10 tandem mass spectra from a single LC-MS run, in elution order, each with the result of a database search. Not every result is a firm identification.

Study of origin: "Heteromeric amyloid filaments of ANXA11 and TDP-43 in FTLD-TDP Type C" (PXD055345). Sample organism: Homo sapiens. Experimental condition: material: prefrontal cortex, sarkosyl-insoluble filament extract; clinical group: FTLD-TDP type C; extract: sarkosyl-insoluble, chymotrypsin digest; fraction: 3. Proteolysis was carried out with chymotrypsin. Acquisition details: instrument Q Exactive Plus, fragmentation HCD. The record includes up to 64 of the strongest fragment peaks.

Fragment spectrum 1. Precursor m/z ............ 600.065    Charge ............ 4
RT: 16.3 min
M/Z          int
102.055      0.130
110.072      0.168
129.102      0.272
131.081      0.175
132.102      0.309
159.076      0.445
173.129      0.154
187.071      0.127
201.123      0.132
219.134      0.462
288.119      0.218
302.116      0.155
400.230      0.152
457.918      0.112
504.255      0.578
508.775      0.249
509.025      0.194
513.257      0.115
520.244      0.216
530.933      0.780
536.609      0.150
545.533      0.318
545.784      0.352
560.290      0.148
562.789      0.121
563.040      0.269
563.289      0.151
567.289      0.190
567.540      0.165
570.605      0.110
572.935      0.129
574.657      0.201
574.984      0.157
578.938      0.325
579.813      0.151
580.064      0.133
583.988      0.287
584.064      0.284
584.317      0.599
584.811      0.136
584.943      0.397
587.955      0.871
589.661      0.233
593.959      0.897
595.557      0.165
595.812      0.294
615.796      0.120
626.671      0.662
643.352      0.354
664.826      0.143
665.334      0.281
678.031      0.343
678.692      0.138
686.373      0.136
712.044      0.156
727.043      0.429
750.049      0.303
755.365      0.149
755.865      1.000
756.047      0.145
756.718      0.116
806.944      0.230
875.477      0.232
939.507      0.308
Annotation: {"y1 +L": 132.102, "y2 +S": 219.134, "y5 +PGM[+15.9949]": 520.244, "b3 +RKD": 400.230, "b5 +KD": 643.352, "b11^2": 686.373, "b11^3": 457.918, "b14^2 +IGA": 806.944, "b15^2 +H": 875.477, "b15^3": 583.988, "b16^2 +Q": 939.507, "b16^3": 626.671, "b18^3 +PG": 678.031, "b19^3 +M[+15.9949]": 727.043, "b20^3 +S": 756.047, "y2-H2O": 201.123, "prec-CH4SO^4": 584.064, "prec-H2O^4": 595.557, "prec-NH3^4": 595.812, "int. PGM[+15.9949]": 302.116, "imm(H)": 110.072, "prec-CH4SO^4 isotope": 584.317}
Candidate sequences: {"RKDKDKKNRSDIGAHQPGM[+15.9949]SL": "85%", "something else": "15%"}
Theoretical neutral mass: 2396.2343 Da; Intensity explained: 35%

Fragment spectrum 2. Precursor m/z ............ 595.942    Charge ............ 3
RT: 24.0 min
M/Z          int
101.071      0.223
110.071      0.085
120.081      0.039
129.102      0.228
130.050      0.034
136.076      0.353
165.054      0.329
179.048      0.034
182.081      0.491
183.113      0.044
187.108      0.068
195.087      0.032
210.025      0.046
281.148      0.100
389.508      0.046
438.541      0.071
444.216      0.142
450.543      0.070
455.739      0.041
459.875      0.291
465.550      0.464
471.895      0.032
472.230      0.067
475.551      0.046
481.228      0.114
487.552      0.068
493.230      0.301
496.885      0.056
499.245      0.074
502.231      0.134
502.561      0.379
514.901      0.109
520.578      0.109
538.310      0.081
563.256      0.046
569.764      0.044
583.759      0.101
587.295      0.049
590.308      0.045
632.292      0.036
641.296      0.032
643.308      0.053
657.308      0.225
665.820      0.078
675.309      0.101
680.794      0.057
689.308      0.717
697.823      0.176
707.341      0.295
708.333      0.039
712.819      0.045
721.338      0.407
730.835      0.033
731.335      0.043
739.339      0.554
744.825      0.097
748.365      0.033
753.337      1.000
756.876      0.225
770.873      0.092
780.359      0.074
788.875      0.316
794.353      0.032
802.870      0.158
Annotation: {"y1 +Y": 182.081, "y2 +V": 281.148, "b4": 563.256, "b7^2 +M[+15.9949]HR": 502.231, "b8^2 +Y": 583.759, "b9^2 +P": 632.292, "b10^2 +N": 689.308, "b11^2 +Q": 753.337, "b12^2 +V": 802.870, "b10-NH3^2": 680.794, "b11-NH3^2": 744.825, "b12-NH3^2": 794.353, "imm(Q)": 101.071, "imm(H)": 110.071, "imm(Y)": 136.076}
Candidate sequences: {"YRENM[+15.9949]HRYPNQVY": "98%"}
Theoretical neutral mass: 1784.8053 Da; Intensity explained: 36%

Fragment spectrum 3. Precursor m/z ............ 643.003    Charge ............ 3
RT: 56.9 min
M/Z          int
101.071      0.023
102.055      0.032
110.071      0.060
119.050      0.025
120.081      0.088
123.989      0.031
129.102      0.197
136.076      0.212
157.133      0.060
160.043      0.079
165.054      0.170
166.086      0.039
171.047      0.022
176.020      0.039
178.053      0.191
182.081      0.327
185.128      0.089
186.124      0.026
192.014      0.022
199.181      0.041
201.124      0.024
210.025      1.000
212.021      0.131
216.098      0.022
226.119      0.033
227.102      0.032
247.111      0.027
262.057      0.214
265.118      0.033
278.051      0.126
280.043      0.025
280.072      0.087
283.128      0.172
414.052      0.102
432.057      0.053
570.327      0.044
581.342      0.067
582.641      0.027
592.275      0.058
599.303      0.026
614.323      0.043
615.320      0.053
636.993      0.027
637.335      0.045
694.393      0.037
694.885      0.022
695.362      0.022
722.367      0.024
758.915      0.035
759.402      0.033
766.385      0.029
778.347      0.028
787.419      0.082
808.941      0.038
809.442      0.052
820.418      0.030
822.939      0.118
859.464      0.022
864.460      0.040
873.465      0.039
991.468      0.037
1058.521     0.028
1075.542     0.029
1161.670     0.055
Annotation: {"y1 +Y": 182.081, "y2 +T": 283.128, "b2 +IA": 185.128, "b6": 570.327, "b11": 1161.670, "b11^2": 581.342, "b13^2 +PE": 694.393, "b14^2 +E": 758.915, "b15^2 +G": 787.419, "b16^2 +A": 822.939, "b17^2 +T": 873.465, "y2-H2O": 265.118, "b17-H2O^2": 864.460, "a2": 157.133, "prec-H2O^3": 636.993, "prec-NH3^3": 637.335, "imm(Q)": 101.071, "imm(E)": 102.055, "imm(Y)": 136.076}
Candidate sequences: {"IAEGKAPRLPQPEEGATY": "90%"}
Theoretical neutral mass: 1925.9847 Da; Intensity explained: 31%

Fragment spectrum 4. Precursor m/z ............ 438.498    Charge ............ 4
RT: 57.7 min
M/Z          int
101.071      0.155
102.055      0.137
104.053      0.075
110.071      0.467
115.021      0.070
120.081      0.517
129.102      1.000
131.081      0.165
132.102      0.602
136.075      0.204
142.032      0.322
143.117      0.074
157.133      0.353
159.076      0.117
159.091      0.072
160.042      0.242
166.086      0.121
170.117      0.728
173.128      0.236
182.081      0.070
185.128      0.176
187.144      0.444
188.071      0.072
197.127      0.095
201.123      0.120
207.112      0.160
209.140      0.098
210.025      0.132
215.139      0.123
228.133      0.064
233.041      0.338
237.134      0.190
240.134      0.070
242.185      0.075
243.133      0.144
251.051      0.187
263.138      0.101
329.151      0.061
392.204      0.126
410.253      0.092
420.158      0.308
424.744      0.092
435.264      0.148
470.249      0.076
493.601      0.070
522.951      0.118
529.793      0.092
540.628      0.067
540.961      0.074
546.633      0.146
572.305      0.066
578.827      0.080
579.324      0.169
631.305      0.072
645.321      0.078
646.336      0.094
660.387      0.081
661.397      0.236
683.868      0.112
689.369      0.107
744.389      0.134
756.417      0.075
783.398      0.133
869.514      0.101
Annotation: {"y1 +L": 132.102, "y5": 646.336, "y6 +H": 783.398, "y6^2": 392.204, "y11^2": 683.868, "y13^3 +SL": 522.951, "y14^3 +A": 546.633, "b2 +LA": 185.128, "b7": 756.417, "b8 +L": 869.514, "b8^2": 435.264, "b14^3": 540.628, "y2-H2O": 243.133, "a2": 157.133, "imm(Q)": 101.071, "imm(E)": 102.055, "imm(H)": 110.071, "b14^3 isotope": 540.961}
Candidate sequences: {"LASLKQDLVHKEQEL": "98%"}
Theoretical neutral mass: 1749.9625 Da; Intensity explained: 28%

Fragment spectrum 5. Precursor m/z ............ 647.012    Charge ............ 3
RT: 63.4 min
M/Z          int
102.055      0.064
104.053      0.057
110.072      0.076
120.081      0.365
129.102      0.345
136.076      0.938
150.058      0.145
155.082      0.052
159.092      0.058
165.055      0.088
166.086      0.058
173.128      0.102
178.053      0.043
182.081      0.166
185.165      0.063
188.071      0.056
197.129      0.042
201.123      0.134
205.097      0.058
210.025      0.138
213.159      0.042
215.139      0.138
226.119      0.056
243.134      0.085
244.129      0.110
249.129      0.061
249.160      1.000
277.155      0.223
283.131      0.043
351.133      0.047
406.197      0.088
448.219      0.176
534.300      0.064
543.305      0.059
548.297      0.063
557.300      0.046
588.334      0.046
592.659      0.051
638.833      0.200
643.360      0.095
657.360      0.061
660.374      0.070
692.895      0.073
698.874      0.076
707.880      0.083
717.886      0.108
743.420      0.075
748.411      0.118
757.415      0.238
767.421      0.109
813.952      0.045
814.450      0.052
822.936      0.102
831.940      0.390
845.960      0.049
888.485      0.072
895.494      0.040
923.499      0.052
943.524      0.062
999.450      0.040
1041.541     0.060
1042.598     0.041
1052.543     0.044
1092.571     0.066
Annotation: nothing assigned
Candidate sequences: unassigned

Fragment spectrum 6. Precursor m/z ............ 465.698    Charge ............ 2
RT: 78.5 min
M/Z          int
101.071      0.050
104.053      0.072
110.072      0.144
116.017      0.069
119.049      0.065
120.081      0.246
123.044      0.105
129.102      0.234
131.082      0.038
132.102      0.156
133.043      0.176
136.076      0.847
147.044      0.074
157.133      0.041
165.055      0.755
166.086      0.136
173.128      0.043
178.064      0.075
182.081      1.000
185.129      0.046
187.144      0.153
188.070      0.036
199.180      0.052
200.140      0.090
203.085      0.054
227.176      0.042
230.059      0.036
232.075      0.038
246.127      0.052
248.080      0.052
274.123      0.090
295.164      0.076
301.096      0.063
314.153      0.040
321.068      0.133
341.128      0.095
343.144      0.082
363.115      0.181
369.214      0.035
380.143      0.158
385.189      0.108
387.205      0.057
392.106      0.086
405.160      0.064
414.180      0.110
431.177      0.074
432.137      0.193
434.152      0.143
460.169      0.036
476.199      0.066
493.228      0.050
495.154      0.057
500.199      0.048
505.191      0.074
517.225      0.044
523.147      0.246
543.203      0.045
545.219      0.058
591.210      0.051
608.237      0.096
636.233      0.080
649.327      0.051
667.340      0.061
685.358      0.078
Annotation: {"y1 +Y": 182.081, "y2 +L": 295.164, "b2 +MA": 203.085, "b3 +C[+57.0215]": 363.115, "b4 +C[+57.0215]": 523.147, "b5 +L": 636.233, "a4": 495.154, "a5": 608.237, "int. C[+57.0215]LL": 387.205, "int. AC[+57.0215]C[+57.0215]": 392.106, "int. C[+57.0215]C[+57.0215]L": 434.152, "int. AC[+57.0215]C[+57.0215]L": 505.191, "imm(M)": 104.053, "imm(C(cam))": 133.043, "imm(Y)": 136.076}
Candidate sequences: {"MAC[+57.0215]C[+57.0215]LLY": "80%", "something else": "20%"}

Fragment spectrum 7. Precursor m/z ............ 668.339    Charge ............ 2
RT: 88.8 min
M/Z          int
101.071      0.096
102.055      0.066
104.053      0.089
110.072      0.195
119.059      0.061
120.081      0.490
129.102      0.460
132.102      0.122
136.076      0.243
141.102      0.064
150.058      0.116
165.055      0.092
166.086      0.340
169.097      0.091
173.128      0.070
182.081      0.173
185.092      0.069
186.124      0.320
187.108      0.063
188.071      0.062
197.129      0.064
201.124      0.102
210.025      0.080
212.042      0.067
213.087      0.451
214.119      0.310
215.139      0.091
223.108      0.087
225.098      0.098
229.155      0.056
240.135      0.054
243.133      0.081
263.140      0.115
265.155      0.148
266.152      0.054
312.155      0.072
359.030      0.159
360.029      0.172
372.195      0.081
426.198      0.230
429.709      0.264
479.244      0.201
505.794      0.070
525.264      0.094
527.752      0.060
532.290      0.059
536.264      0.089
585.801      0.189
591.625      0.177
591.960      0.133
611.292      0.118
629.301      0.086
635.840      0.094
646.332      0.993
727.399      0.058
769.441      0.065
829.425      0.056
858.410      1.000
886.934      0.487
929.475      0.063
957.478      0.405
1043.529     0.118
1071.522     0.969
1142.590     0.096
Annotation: nothing assigned
Candidate sequences: no peptide assigned

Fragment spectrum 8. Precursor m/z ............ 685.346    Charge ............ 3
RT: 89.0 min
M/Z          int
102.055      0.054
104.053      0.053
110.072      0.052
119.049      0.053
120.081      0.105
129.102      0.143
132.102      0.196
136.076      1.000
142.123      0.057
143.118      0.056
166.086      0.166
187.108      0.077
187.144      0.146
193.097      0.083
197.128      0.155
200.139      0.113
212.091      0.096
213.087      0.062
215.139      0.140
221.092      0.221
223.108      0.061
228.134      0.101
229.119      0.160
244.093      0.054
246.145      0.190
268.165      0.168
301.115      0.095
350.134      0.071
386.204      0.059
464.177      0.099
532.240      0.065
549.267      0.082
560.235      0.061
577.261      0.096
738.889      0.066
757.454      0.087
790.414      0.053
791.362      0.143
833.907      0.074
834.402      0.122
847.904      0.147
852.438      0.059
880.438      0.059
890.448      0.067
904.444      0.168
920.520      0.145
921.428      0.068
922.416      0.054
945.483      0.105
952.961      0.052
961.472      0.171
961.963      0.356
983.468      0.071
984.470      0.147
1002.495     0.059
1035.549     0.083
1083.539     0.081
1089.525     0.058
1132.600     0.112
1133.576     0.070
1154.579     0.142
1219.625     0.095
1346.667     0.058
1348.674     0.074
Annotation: nothing assigned
Candidate sequences: no confident match

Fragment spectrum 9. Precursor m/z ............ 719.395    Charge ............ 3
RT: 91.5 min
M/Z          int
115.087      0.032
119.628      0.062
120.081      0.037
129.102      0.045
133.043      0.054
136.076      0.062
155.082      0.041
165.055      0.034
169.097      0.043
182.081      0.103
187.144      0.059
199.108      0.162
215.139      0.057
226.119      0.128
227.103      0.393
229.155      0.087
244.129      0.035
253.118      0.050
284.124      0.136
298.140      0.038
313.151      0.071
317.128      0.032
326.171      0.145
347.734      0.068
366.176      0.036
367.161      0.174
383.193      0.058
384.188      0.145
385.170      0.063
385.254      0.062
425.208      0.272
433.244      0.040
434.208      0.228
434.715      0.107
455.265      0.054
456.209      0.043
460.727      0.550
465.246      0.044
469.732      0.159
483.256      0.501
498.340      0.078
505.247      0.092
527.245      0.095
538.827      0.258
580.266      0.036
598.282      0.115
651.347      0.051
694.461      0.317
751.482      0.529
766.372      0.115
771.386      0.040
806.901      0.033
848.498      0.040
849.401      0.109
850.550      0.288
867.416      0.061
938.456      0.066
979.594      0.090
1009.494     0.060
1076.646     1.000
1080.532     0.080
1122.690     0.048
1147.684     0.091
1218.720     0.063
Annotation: {"y2 +PL": 229.155, "y3 +R": 385.254, "y4 +L": 498.340, "y6 +PV": 694.461, "y6^2": 347.734, "y7 +G": 751.482, "y8 +V": 850.550, "y9 +E": 979.594, "y10 +P": 1076.646, "y10^2": 538.827, "y11 +A": 1147.684, "y12 +A": 1218.720, "b2 +PQ": 226.119, "b3 +S": 313.151, "b4 +A": 384.188, "b5 +V": 483.256, "b7 +PA": 651.347, "b8 +D": 766.372, "b9 +T": 867.416, "b10 +A": 938.456, "b11 +A": 1009.494, "b12 +A": 1080.532, "b4-H2O": 366.176, "b4-NH3": 367.161, "b5-H2O": 465.246, "int. GP": 155.082, "int. PA": 169.097, "int. PE-CO": 199.108, "int. PE": 227.103, "int. TAA": 244.129, "int. PAD": 284.124, "int. APE": 298.140, "int. PEV": 326.171, "int. VPAD": 383.193, "int. PADT": 385.170, "int. PADTA": 456.209, "int. PADTAA": 527.245}
Candidate sequences: {"PQSAVPADTAAAPEVGPVLRPL": "90%"}
Theoretical neutral mass: 2155.1637 Da; Intensity explained: 69%

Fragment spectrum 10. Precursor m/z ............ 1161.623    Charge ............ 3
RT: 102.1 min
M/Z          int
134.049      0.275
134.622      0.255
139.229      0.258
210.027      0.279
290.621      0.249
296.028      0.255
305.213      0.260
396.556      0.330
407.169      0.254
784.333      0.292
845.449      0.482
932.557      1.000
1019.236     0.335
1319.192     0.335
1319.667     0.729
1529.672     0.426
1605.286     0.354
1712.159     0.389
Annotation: nothing assigned
Candidate sequences: unidentified